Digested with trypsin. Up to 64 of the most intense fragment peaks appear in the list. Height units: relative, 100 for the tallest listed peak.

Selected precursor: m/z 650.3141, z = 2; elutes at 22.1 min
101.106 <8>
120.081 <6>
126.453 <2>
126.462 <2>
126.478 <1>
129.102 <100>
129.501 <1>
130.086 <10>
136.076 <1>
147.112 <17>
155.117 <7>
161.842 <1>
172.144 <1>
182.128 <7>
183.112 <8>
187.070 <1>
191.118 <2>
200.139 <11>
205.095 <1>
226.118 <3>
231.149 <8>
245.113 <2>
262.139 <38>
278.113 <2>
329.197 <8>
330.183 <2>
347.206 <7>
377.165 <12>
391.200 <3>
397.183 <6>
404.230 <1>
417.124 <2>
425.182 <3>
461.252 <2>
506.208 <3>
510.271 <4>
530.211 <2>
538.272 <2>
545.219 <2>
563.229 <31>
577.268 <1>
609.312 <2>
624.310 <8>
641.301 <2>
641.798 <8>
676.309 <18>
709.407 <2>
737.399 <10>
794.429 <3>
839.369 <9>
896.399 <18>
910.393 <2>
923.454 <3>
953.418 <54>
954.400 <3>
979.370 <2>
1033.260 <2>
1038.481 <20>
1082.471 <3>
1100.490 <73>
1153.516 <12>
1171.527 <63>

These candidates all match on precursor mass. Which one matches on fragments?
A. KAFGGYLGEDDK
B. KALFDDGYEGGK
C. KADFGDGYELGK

A = KAFGGYLGEDDK. b and y ions matched to peaks: 22 for A, 6 for B and 6 for C.

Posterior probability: 99%
What each peak is:
101.106: a1
120.081: immonium F
129.102: y1-H2O
130.086: y1-NH3
136.076: immonium Y
147.112: y1
172.144: a2
182.128: b2-H2O
183.112: b2-NH3
187.070: int. GE
200.139: b2
205.095: int. FG
245.113: y2-NH3
262.139: y2
278.113: int. GGY
329.197: b3-H2O
330.183: b3-NH3
347.206: b3
377.165: y3
391.200: int. GGYL
404.230: b4
417.124: int. GEDD
425.182: int. FGGY
461.252: b5
506.208: y4
545.219: y5-H2O
563.229: y5
577.268: b11²⁺
624.310: b6
641.301: prec-H2O²⁺
641.798: prec-NH3²⁺
676.309: y6
709.407: a7
737.399: b7
794.429: b8
839.369: y7
896.399: y8
923.454: b9
953.418: y9
1038.481: b10
1082.471: y10-H2O
1100.490: y10
1153.516: b11
1171.527: y11